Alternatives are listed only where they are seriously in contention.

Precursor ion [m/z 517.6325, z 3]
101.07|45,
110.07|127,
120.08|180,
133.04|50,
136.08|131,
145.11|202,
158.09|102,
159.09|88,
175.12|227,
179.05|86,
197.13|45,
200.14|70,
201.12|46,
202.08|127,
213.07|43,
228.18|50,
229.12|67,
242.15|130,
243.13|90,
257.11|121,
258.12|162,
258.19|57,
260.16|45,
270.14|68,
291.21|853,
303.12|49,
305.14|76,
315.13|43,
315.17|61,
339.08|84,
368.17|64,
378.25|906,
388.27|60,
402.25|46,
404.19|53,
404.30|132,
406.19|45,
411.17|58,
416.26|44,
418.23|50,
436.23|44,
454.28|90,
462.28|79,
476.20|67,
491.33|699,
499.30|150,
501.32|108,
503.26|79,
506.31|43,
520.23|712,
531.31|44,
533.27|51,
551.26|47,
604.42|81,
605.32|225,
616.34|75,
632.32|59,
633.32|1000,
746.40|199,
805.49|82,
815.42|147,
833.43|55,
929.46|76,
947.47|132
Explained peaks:
- y1, 291.21
- y2, 378.25
- y3, 491.33
- y4, 604.42
- y6, 805.49
- b1, 305.14
- b2, 406.19
- b3, 520.23
- b4, 633.32
- b5, 746.40
- b6, 833.43
- b7, 947.47
- b6-H2O, 815.42
- b7-H2O, 929.46
- a4, 605.32
- IS internal, 201.12
- SN internal, 202.08
- ISN internal, 315.17
- imm. C(cam), 133.04
- tag ion, 145.11
Top candidate: (itraq4)-C(cam)TNIISNIISK(itraq4) (confidence 99%)
Modifications: an iTRAQ 4-plex tag on the N-terminus, carbamidomethylation on C1 and an iTRAQ 4-plex tag on K11 | Calculated monoisotopic mass: 1549.8741 Da | Precursor error: +1.0 ppm | Bonds covered: 10 of 10 | Source protein: Fibrous sheath-interacting protein 2 (Fsip2, A2ARZ3) | Residues: 1529-1539 | Precursor neutral mass: 1549.876 Da | Order taken from the database: none

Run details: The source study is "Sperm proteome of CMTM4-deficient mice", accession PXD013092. The sample comes from Mus musculus. The sample: material: sperm; itraq mix: Cmtm4 knockout and wild type. Protease: trypsin. The mass spectrometer was Q Exactive.